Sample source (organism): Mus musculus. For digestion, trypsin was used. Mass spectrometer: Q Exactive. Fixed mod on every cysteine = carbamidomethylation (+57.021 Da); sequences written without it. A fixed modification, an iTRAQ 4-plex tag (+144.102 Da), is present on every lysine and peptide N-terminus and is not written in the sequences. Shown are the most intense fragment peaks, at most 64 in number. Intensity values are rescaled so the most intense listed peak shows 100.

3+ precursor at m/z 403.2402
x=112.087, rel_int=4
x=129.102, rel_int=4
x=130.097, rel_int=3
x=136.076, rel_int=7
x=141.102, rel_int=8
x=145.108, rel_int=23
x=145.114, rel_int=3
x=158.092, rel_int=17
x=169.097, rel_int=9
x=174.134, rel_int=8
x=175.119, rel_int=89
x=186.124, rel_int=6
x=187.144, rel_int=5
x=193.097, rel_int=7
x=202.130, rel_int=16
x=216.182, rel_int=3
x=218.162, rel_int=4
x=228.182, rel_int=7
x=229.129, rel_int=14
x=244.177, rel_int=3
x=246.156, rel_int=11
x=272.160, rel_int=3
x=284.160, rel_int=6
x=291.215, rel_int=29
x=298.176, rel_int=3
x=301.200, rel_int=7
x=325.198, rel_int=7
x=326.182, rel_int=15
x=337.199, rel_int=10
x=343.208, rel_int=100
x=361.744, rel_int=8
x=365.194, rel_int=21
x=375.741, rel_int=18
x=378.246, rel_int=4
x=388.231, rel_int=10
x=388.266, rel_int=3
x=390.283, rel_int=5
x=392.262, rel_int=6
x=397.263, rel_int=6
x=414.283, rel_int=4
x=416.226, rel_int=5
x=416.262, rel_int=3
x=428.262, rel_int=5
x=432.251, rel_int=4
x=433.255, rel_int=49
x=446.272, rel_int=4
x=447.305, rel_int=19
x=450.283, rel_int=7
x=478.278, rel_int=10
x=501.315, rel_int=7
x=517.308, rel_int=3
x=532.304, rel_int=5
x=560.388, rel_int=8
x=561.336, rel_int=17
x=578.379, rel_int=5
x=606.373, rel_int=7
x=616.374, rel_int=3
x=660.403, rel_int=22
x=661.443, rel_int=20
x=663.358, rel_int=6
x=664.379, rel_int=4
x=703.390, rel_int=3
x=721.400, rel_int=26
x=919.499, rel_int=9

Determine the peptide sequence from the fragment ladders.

Since the precursor at m/z 403.2402 has charge 3+, its neutral mass is 1206.699 Da.

y ions, from the C-terminus, starting at water plus a proton (19.018):
y1 175.119: +156.101 = R
y2 246.156: +71.037 = A
y3 343.208: +97.052 = P
Spacing between the final y ion and MH+: 864.50 = an unread stretch

b fragments, read from the N-terminus, starting with one proton (1.007):
b1 202.130: +201.123 = G with the terminal +144.10
b2 365.194: +163.064 = Y
b3 478.278: +113.084 = L/I

Joining the ladders at b 478.278 and y 343.208: 387.23 = possibly D + K(+144.10) (order not shown)

From these steps alone: GYL<gap 387.23>PAR. Any L could be I.

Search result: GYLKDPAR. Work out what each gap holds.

The gap of 387.23 is K[iTRAQ4plex]D, calculated 387.224.
The whole peptide comes to 1206.696 Da, against 1206.699 measured.

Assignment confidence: 99%
Annotated peaks:
* 112.087 = immonium R-NH3
* 136.076 = immonium Y
* 141.102 = int PA-CO
* 145.108 = cleaved tag
* 158.092 = y1-NH3
* 169.097 = int PA
* 174.134 = a1
* 175.119 = y1
* 202.130 = b1
* 229.129 = y2-NH3
* 246.156 = y2
* 325.198 = y3-H2O
* 326.182 = y3-NH3
* 337.199 = a2
* 343.208 = y3
* 365.194 = b2
* 375.741 = b4^2
* 388.231 = int KD
* 433.255 = b5^2
* 450.283 = a3
* 478.278 = b3
* 501.315 = int LKD
* 664.379 = int YLKD